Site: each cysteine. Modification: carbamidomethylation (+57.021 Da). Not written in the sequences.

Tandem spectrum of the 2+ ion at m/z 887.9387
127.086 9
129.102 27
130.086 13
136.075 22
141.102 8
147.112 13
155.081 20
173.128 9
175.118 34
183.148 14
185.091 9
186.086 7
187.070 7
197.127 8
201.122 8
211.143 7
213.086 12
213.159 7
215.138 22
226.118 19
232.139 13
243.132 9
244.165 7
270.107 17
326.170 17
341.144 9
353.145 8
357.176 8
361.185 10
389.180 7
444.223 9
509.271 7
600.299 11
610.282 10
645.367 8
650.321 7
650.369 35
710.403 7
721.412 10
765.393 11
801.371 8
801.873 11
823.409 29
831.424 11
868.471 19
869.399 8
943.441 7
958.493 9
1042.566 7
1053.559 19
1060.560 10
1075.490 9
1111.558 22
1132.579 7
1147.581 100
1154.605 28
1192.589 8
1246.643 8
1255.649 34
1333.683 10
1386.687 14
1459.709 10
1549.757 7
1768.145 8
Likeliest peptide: GPAYMTTGQFAPHALGR [0.99]
Modifications: none
Molecular formula: C79H119N23O22S
Error: +0.4 ppm
Protein match: 5'-3' exoribonuclease (XRN2, A0A671WZZ8)
Order not fixed by the main ion series: G1-P2, G8-Q9, P12-L15
Peak assignments: a2 (127.086) | Imm-Y (136.075) | b2 (155.081) | y1 (175.118) | b3 (226.118) | y2 (232.139) | a4 (361.185) | b4 (389.180) | int(QFAP) (444.223) | y6 (650.369) | y7 (721.412) | y8 (868.471) | y10 (1053.559) | y11 (1154.605) | y12 (1255.649) | y13 (1386.687) | y14 (1549.757)

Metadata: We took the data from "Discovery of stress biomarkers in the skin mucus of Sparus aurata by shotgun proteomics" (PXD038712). Sample origin: Sparus aurata. Sample details: material: skin mucus; treatment: hypoxia. Protease: trypsin. Mass spectrometer: Q Exactive.